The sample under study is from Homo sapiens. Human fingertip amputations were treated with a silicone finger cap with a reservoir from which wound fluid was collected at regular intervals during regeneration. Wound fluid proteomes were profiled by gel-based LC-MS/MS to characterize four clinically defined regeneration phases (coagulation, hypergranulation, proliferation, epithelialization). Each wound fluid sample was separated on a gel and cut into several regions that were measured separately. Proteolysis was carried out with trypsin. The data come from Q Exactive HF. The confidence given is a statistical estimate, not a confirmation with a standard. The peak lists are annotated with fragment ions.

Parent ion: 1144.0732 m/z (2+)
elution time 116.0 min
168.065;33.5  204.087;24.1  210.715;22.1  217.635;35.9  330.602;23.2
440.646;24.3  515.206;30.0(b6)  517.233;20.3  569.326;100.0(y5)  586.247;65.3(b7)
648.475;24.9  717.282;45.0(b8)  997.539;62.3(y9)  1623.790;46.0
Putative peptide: GT(fo)EAAGAMFLEAIPMSIPPEVK (very low, 20%); alternatively (fo)-GTEAAGAMFLEAIPMSIPPEVK (very low, 15%)
Positional isomers that this scan does not fully resolve.
Neutral mass: 2286.132 Da